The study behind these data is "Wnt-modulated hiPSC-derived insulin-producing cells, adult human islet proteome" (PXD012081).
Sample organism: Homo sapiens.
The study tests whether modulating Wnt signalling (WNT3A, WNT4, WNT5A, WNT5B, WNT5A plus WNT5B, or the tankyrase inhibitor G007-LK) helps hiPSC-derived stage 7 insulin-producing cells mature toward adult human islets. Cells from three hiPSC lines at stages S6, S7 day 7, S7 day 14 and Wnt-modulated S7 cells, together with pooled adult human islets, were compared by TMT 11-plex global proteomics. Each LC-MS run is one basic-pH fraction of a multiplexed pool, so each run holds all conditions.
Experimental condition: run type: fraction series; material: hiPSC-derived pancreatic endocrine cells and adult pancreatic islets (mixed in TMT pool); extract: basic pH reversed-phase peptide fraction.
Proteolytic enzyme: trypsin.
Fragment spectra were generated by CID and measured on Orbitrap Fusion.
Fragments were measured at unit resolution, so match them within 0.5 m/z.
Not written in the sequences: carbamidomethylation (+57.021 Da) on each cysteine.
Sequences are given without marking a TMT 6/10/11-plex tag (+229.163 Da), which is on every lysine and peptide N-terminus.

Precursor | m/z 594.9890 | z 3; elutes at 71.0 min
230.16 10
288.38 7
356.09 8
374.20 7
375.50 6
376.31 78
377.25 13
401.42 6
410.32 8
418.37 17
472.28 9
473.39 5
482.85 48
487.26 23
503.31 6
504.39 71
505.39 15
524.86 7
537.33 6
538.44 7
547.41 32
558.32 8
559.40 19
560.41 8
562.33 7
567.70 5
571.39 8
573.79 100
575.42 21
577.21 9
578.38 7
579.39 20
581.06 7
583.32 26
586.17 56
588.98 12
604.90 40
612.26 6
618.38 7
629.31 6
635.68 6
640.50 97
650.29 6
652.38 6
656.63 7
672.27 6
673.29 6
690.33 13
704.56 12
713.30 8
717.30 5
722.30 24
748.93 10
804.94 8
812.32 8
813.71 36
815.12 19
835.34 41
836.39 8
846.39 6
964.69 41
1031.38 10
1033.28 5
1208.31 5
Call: SIEYLEEDAQK
Estimated confidence: 0.99
Modified residues: only the fixed ones
Elemental formula: C73[13C]8H129N15[15N]2O27
Calculated mass: 1781.9453 Da
Cleavages seen: 8 of 10
Protein match: E1A-binding protein p400 (EP400, Q96L91)
Position in protein: 2109-2119
Precursor neutral mass: 1781.945 Da
What each peak is: 376.31 -> y(1), 504.39 -> y(2), 575.42 -> y(3), 288.38 -> y(3)^2, 690.33 -> y(4), 410.32 -> y(5)^2, 559.40 -> b(3), 722.30 -> b(4), 835.34 -> b(5), 418.37 -> b(5)^2, 964.69 -> b(6), 482.85 -> b(6)^2, 547.41 -> b(7)^2, 604.90 -> b(8)^2, 640.50 -> b(9)^2, 487.26 -> y(2)-NH3, 558.32 -> y(3)-NH3, 538.44 -> b(7)-H2O^2, 704.56 -> b(10)^2 or b(4)-H2O, 588.98 -> prec-H2O^3, 377.25 -> y(1) iso1, 505.39 -> y(2) iso1, 560.41 -> b(3) iso1, 836.39 -> b(5) iso1